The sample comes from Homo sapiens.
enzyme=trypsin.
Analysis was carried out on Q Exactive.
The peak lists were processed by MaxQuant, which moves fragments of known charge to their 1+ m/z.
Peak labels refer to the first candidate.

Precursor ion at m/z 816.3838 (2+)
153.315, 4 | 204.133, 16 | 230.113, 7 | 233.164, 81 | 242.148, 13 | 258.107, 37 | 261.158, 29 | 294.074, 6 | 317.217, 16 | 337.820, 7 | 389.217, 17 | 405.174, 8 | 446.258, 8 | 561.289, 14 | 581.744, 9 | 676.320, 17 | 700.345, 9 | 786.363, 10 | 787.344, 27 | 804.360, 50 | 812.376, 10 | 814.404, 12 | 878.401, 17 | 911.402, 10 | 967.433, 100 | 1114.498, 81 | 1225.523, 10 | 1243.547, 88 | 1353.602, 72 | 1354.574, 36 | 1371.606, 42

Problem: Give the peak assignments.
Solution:
| m/z | ion |
|---|---|
| 204.13 | y2 +GK |
| 317.22 | y3 +L |
| 446.26 | y4 +E |
| 561.29 | y5 +D |
| 676.32 | y6 +D |
| 804.36 | y7 +Q |
| 967.43 | y8 +Y |
| 1114.50 | y9 +F |
| 1243.55 | y10 +E |
| 1371.61 | y11 +Q |
| 261.16 | b2 +FL |
| 389.22 | b3 +Q |
| 786.36 | y7-18 |
| 787.34 | y7-17 |
| 1225.52 | y10-18 |
| 1353.60 | y11-18 |
| 1354.57 | y11-17 |
| 233.16 | a2 |
| 230.11 | int(QE-28) |
| 242.15 | int(LQ) |
| 258.11 | int(QE) |
| 405.17 | int(QEF) |

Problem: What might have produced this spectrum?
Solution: {"FLQEFYQDDELGK": "99%"}

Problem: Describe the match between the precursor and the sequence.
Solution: Expected m/z 816.3830; deviation +0.9 ppm.